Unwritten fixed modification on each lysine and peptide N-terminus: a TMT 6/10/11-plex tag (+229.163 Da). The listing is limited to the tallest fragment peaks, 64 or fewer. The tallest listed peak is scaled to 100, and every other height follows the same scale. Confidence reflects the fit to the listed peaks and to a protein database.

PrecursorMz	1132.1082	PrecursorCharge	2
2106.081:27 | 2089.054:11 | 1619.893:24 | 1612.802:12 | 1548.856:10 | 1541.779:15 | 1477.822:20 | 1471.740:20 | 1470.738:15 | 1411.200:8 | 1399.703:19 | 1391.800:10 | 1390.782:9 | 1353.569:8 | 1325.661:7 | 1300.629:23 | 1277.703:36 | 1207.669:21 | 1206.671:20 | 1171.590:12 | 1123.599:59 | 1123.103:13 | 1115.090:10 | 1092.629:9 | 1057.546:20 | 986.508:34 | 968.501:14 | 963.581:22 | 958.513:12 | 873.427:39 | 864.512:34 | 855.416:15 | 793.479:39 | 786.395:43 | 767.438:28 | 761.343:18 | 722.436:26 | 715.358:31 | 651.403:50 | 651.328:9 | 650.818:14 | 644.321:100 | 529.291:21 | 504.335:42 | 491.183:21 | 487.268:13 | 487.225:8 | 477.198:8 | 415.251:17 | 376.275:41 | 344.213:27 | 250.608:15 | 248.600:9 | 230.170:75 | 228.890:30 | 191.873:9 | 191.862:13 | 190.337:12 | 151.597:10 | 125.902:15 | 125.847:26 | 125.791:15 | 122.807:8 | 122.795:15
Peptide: NANDAASIANEVAAAFQK
Probability: 99%
Runners-up: n/a
Modified residues: only the fixed ones; Calculated mass: 2262.2010 Da; Intensity explained: 73%; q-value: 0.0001; Order not fixed by the main ion series: none
Fragment matches:
whole tag: 230.170
b1: 344.213
y1: 376.275
b2: 415.251
y2: 504.335
b3: 529.291
b4: 644.321
y3: 651.403
b5: 715.358
y4: 722.436
b6: 786.395
y5: 793.479
b7-H2O: 855.416
y6: 864.512
b7: 873.427
a8: 958.513
y7: 963.581
b8-H2O: 968.501
b8: 986.508
b9: 1057.546
y8: 1092.629
p-H2O(2+): 1123.103
p-NH3(2+): 1123.599
b10: 1171.590
y9: 1206.671
y9+i: 1207.669
y10: 1277.703
b11: 1300.629
y11: 1390.782
b12: 1399.703
b13: 1470.738
b13+i: 1471.740
y12: 1477.822
b14: 1541.779
y13: 1548.856
b15: 1612.802
y14: 1619.893

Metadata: Sampled organism(s): Lacticaseibacillus rhamnosus. Recorded for this sample: strain: BS-Pro-8 (KCTC 15876BP); material: bacterial vesicles (extracellular vesicles and cell-derived vesicles, pooled); method: TMT 6-plex, nano-LC C18, Orbitrap Exploris 480; tmt channels: extracellular vesicles and cell-derived vesicles. Digestion protease: trypsin. Peptide fragmentation: HCD.